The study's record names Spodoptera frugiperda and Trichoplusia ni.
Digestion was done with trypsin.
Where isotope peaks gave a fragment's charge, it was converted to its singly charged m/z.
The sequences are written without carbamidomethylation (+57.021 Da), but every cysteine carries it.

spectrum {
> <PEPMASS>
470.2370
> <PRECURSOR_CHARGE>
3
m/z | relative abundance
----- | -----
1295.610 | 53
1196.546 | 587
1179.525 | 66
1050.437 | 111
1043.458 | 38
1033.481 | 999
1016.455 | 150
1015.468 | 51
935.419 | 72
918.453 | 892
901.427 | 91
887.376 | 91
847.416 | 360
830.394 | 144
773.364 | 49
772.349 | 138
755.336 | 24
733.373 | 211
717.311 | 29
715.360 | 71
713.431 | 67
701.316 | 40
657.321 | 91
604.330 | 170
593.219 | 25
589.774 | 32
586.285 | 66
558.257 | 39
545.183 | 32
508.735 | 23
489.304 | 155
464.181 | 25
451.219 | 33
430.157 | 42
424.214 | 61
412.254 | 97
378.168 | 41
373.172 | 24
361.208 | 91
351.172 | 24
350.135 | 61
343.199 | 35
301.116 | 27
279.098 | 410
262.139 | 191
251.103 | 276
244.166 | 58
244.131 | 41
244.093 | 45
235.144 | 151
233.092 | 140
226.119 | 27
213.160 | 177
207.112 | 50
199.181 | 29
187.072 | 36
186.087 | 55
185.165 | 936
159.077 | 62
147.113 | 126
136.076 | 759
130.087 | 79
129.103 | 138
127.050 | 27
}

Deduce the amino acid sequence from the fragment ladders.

Charge 3+ and m/z 470.2370 put the neutral mass of the precursor at 1407.689 Da.

Reading from the C-terminal end, the y series starts at water plus a proton (19.018):
y1 147.113: +128.095 = K
y2 262.139: +115.026 = D
y3 361.208: +99.069 = V
y4 489.304: +128.096 = K
y5 604.330: +115.026 = D
y6 733.373: +129.043 = E
y7 847.416: +114.043 = N
y8 918.453: +71.037 = A
y9 1033.481: +115.028 = D
y10 1196.546: +163.065 = Y
y11 1295.610: +99.064 = V
Last y -> MH+ (whole peptide): 113.09 = L/I

The matched peptide is LVYDANEDKVDK, calculated mass 1407.688 Da. These steps cannot tell L from I.

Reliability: 99%
Annotated peaks:
y_1	147.113
y_2	262.139
y_3	361.208
y_4	489.304
y_5	604.330
y_6	733.373
y_7	847.416
y_7²⁺	424.214
y_8	918.453
y_9	1033.481
y_10	1196.546
y_11	1295.610
b_2	213.160
y_1-H2O	129.103
y_1-NH3	130.087
y_2-H2O	244.131
y_3-H2O	343.199
y_6-H2O	715.360
y_7-NH3	830.394
y_8-NH3	901.427
y_8-NH3²⁺	451.219
y_9-H2O	1015.468
y_9-NH3	1016.455
y_9-NH3²⁺	508.735
y_10-NH3	1179.525
y_10-H2O²⁺	589.774
a_2	185.165
internal-DA-CO	159.077
internal-AN	186.087
internal-DA	187.072
internal-NE	244.093
internal-YD-CO	251.103
internal-YD	279.098
internal-DAN	301.116
internal-YDA	350.135
internal-EDK	373.172
internal-VYD	378.168
internal-DANE	430.157
internal-YDAN	464.181
immonium Y	136.076